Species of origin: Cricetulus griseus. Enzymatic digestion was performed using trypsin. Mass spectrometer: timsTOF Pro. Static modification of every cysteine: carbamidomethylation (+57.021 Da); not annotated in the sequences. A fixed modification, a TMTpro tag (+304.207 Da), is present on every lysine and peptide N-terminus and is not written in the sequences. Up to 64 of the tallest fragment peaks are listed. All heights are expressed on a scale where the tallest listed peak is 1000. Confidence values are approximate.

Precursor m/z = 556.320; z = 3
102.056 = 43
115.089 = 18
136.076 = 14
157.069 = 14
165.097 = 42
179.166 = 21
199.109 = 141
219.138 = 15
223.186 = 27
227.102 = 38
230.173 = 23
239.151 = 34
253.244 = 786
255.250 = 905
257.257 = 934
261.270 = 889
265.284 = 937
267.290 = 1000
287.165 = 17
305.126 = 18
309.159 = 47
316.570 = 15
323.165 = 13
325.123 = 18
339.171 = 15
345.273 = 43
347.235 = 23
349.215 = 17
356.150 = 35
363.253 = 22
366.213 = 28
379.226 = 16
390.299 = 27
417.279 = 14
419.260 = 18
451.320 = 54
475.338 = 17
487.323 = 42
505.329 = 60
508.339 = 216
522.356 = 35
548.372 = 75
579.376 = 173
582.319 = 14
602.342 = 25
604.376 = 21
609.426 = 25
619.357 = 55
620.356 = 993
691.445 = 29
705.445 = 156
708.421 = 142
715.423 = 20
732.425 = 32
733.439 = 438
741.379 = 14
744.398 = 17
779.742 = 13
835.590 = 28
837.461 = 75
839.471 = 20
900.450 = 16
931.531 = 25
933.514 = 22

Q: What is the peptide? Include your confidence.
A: LSDLPEEAGK
Certainty: 0.99
Other contenders: n/a

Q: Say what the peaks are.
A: y1 +K at 451.32; y2 +G at 508.34; y3 +A at 579.38; y4 +E at 708.42; y5 +E at 837.46; b2 +LS at 505.33; b3 +D at 620.36; b4 +L at 733.44; b2-18 at 487.32; b3-18 at 602.34; b4-18 at 715.42; a1 at 390.30; a4 at 705.45; Imm-E at 102.06

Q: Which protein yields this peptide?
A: COX assembly mitochondrial protein (Cmc2, G3I0A3), residues 70 to 79.